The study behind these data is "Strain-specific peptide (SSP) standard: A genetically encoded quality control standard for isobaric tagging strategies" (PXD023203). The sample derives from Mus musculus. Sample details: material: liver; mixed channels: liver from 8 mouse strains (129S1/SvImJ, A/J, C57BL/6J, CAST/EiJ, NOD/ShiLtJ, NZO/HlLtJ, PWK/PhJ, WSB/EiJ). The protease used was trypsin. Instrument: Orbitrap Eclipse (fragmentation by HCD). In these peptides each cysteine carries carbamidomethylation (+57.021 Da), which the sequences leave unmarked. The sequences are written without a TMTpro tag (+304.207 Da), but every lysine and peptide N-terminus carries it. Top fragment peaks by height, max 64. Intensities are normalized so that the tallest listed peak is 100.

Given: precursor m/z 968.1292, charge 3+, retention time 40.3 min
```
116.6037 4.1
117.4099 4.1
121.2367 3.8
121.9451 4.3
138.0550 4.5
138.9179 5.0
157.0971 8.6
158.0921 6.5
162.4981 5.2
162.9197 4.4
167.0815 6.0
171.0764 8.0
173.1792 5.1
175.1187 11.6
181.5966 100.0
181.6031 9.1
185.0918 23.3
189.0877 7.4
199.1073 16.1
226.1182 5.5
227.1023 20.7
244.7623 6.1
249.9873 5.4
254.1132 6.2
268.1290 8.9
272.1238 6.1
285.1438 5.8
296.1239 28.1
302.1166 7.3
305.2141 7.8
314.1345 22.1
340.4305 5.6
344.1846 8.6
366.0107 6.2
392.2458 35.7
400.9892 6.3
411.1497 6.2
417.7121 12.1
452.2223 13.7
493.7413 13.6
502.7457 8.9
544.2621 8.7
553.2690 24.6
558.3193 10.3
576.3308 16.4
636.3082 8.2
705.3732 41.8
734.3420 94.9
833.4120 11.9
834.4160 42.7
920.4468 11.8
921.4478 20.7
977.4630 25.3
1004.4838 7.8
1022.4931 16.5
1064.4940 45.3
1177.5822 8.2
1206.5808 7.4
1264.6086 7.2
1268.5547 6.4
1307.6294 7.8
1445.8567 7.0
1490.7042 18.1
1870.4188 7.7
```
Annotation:
y1 +R: 175.1187
y8: 734.3420
y9 +V: 833.4120
y10 +S: 920.4468
y11 +G: 977.4630
y12 +S: 1064.4940
y13 +I: 1177.5822
y14 +S: 1264.6086
y16 +PE: 1490.7042
b1 +S: 392.2458
b3 +PS: 576.3308
b4 +E: 705.3732
b5 +E: 834.4160
b6 +S: 921.4478
b7 +T: 1022.4931
y1-NH3: 158.0921
b3-H2O: 558.3193
b7-H2O: 1004.4838
b9-H2O: 1206.5808
b10-H2O: 1307.6294
int(PS-CO): 157.0971
int(PS-H2O): 167.0815
int(ST-H2O): 171.0764
int(PS): 185.0918
int(ST): 189.0877
int(PE-CO): 199.1073
int(PE): 227.1023
int(PSS-H2O): 254.1132
int(PSS): 272.1238
int(PSE-H2O): 296.1239
int(PSE): 314.1345
tag ion: 305.2141
Possible sequences:
  SPSEESTTTTSPESISGSVPSSGSSGR [0.99]
Modifications: only the fixed ones | Calculated mass: 2901.3648 Da | Error: +0.3 ppm | Intensity explained: 65% | Bonds covered: 15 of 26 | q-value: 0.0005